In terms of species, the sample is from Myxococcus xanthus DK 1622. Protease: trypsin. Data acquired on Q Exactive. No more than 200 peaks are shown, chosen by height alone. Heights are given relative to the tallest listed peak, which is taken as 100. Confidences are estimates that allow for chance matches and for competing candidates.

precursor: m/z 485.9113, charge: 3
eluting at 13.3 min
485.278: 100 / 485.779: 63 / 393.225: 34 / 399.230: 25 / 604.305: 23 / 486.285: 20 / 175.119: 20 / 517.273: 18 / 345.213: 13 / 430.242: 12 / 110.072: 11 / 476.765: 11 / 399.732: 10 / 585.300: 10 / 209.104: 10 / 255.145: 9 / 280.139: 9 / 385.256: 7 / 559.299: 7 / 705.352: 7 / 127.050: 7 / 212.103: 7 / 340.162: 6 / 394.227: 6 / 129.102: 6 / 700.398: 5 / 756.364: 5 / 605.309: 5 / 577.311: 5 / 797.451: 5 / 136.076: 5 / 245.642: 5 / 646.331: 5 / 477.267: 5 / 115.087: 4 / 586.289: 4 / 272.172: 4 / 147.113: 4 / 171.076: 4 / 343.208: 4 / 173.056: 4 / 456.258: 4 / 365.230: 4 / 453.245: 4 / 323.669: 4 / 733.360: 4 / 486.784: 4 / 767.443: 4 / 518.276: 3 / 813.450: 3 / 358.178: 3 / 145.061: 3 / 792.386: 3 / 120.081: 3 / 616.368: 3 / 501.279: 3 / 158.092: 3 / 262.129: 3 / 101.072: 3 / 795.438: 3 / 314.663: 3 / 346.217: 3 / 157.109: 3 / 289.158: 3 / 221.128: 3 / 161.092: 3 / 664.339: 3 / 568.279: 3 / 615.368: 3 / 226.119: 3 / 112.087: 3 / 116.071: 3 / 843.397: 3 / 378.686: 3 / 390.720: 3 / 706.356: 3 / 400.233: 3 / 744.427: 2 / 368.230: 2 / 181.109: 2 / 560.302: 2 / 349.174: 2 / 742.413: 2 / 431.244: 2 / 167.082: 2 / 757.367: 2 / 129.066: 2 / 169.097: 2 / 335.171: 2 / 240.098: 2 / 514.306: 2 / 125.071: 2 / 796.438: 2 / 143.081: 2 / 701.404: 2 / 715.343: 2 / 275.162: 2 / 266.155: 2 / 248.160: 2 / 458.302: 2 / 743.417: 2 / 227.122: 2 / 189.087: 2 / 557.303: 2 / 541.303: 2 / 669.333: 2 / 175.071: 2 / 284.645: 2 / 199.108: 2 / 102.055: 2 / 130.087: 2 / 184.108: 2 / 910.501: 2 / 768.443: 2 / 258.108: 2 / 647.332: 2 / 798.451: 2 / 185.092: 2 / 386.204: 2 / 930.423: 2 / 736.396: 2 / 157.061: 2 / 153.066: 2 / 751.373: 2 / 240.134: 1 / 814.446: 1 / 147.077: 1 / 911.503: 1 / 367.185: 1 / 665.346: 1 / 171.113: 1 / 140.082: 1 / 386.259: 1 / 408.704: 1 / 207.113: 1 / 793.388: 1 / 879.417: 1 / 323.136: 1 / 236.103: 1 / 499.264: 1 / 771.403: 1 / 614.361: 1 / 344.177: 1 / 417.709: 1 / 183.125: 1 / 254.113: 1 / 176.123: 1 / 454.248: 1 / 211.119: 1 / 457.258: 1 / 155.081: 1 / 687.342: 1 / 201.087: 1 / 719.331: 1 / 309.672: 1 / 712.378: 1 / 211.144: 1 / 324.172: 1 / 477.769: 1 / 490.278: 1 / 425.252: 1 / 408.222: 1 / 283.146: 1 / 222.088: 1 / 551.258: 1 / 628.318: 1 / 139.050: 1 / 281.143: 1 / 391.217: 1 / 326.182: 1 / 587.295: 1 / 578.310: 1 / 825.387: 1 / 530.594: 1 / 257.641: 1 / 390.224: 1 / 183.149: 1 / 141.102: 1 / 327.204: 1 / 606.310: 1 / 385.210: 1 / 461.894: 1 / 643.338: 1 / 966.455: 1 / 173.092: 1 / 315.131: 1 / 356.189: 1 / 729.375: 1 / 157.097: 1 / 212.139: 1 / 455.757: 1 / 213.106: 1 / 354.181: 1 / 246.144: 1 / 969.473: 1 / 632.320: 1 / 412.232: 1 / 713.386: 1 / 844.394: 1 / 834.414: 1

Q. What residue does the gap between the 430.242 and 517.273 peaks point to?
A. Measured gap 87.031 versus residue mass 87.032: a match to serine (S).

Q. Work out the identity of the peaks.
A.
mz,ion
393.225,b4
604.305,y6
175.119,y1
517.273,y5
430.242,y4
110.072,H immonium
209.104,b2
255.145,y2-NH3
280.139,b3
559.299,b6-H2O
705.352,y7
394.227,b4 M+1
605.309,y6 M+1
577.311,b6
245.642,b5 2+
646.331,b7-H2O
115.087,internal-AA-CO
586.289,y6-H2O
272.172,y2
171.076,internal-ST-H2O
343.208,y3
365.230,a4
323.669,b7-H2O 2+
733.360,b8-H2O
518.276,y5 M+1
792.386,y8
158.092,y1-NH3
262.129,b3-H2O
157.109,y1-H2O
289.158,b6 2+
161.092,internal-ST-CO
664.339,b7
112.087,R-NH3 immonium
706.356,y7 M+1
181.109,a2
560.302,b6-H2O M+1
431.244,y4 M+1
167.082,internal-PS-H2O
169.097,internal-AP
143.081,internal-AA
189.087,internal-ST
175.071,internal-SS
647.332,b7-H2O M+1
185.092,internal-PS
157.061,internal-SS-H2O
751.373,b8
147.077,internal-SS-CO
367.185,b8-H2O 2+
665.346,b7 M+1
207.113,y4-NH3 2+
793.388,y8 M+1
879.417,y9
499.264,y5-H2O
344.177,y7-H2O 2+
417.709,b9-H2O 2+
176.123,y1 M+1
687.342,y7-H2O
211.144,internal-LP
324.172,b7-H2O 2+ M+1
490.278,b5
281.143,b3 M+1
326.182,y3-NH3
587.295,y6-H2O M+1
578.310,b6 M+1
183.149,internal-LP-CO
141.102,internal-AP-CO
606.310,y6 M+2
385.210,internal-LPSS
966.455,y10
157.097,internal-PS-CO
246.144,b5 2+ M+1
412.232,y4-H2O
834.414,b9-H2O

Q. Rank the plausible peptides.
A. HAALPSSSTSSSAPR
Match probability: 99%
Next best: -
Looks chimeric with: RAVEEPLR [z=2] - y3 385.256, b4 456.258, b5 585.300, y5 643.338, y6 742.413, b7 795.438, y7 813.450